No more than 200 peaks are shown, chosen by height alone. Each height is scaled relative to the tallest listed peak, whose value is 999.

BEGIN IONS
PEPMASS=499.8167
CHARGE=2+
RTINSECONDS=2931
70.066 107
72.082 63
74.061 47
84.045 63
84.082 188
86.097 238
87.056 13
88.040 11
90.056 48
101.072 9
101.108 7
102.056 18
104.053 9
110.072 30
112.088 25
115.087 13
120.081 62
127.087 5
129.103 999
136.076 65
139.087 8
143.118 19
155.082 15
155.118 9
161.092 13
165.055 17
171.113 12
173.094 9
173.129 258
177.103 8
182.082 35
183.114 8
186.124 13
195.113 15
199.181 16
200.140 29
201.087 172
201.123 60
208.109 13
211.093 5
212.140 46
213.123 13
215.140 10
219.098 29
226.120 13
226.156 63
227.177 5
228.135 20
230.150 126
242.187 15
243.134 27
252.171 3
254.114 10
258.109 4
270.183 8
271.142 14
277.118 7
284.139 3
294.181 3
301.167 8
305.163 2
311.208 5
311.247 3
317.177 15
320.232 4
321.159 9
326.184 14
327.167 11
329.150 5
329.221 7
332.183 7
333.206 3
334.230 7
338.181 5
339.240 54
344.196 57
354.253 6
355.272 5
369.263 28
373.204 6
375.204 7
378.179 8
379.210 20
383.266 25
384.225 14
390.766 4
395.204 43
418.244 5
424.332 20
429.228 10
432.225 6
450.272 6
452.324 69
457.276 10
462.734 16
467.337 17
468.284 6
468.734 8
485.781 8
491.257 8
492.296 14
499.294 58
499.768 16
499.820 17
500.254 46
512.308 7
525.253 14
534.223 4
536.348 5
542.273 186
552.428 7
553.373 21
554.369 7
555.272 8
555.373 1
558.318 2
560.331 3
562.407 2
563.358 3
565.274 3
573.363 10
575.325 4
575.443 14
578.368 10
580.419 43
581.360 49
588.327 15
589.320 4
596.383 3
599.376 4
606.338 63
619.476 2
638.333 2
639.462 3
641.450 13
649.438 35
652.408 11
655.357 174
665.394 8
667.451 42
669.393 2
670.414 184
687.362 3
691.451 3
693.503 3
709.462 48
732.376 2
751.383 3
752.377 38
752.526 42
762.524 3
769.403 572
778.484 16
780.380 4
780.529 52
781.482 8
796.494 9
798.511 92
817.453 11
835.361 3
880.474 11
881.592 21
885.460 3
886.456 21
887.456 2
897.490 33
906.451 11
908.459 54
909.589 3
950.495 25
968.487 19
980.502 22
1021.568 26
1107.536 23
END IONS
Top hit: SLKPKLIEA
Confidence: about even
Alternatives: SLKPKLLEA - about even
The sequence fits with Ile and with Leu.
Measured neutral mass: 997.619 Da
Fragment assignments for the leading candidate: a2 at 173.129, Imm-L/I at 86.097, Imm-K-NH3 at 84.082, y6 at 670.414, y2-H2O at 201.087, Imm-P at 70.066, y7 at 798.511, int(PKLI) at 452.324, Imm-E-H2O at 84.045, b2 at 201.123, int(LKP) at 339.240, b7 at 780.529, y1 at 90.056, b6 at 667.451, b6-H2O at 649.438, y2 at 219.098, Imm-E at 102.056, int(LKPK) at 467.337, p²⁺ at 499.820, y6-H2O at 652.408, y5 at 573.363, b2-H2O at 183.114, y7-NH3 at 781.482, Imm-K at 101.108, b6²⁺ at 334.230, b3 at 329.221, y3 at 332.183, b5 at 554.369, int(KPK) at 354.253, int(KLI) at 355.272, b3-H2O at 311.208, b7²⁺ at 390.766, b7-H2O at 762.524, b8 at 909.589, b5 iso1 at 555.373
Another precursor seems to contribute: TKNIFGRY (2+, m/z 499.78): y1 at 182.082, b2 at 230.150, y2 at 338.181, b3 at 344.196, y3 at 395.204, b4 at 457.276, y4 at 542.273, y5 at 655.357, y6 at 769.403, y7 at 897.490

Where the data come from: Taxonomy: Homo sapiens. Tissue or cell lysis in CHAPS buffer, MHC I immunoprecipitation with W6/32 antibody beads, acid elution, C18 stage-tip peptide isolation; nanoLC-MS/MS on Orbitrap (Q Exactive HF / HF-X), positive mode, data-dependent acquisition. Sample conditions: extract: MHC class I immunoprecipitated peptides. Enzyme field: none; sample not digested.